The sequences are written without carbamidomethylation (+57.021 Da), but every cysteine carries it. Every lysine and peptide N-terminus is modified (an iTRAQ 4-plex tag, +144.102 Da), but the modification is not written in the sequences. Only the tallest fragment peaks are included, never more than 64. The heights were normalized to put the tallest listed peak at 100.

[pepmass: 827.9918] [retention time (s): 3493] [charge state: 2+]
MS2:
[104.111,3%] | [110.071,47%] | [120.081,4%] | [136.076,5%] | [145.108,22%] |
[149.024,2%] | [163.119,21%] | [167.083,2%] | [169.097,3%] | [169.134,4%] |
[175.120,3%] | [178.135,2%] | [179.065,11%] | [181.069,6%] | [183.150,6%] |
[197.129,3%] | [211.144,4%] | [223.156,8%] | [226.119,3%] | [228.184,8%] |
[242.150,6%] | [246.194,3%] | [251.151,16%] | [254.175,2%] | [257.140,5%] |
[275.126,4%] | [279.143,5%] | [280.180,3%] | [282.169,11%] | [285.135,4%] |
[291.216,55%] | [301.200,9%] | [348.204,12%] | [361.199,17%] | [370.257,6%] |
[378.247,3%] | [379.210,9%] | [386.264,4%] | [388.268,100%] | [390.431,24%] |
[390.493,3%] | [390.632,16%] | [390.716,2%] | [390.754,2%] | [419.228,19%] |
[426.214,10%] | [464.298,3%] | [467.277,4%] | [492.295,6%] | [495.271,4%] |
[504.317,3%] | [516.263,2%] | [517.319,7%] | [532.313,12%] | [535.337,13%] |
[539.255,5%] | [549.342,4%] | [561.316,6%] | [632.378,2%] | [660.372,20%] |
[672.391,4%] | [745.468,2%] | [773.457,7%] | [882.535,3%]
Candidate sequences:
* HHLQIPIHFPK [very high, 99%]
PTMs: only the fixed ones; Chemical formula: C74[13C]6H123N21[15N]2O15; Explained intensity: 67%; Source protein: Glutathione S-transferase kappa 1 (GSTK1, Q9Y2Q3); Observed mass: 1653.969 Da; Residues the ladder does not order: P6-I7
Fragment assignments: 110.071 [immonium H], 120.081 [immonium F], 145.108 [whole tag], 183.150 [int(IP-CO)], 211.144 [int(IP)], 223.156 [int(HL-CO)], 242.150 [int(LQ)], 251.151 [int(HL)], 254.175 [a1], 257.140 [int(HF-CO)], 282.169 [b1], 285.135 [int(HF)], 291.216 [y1], 348.204 [int(PIH)], 370.257 [y2-H2O], 379.210 [int(HLQ)], 388.268 [y2], 419.228 [b2], 492.295 [b7^2+], 495.271 [int(PIHF)], 504.317 [a3], 517.319 [y3-H2O], 532.313 [b3], 535.337 [y3], 632.378 [a4], 660.372 [b4], 672.391 [y4], 745.468 [a5], 773.457 [b5], 882.535 [y6]

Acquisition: Species sampled: Homo sapiens. Conditions of this sample: strain: HCT116; material: cells; health: colorectal cancer; itraq mix: metastatic clone (116, 117) vs non-metastatic parent clone (114, 115). The protease here was trypsin. The spectra were recorded on LTQ Orbitrap Velos.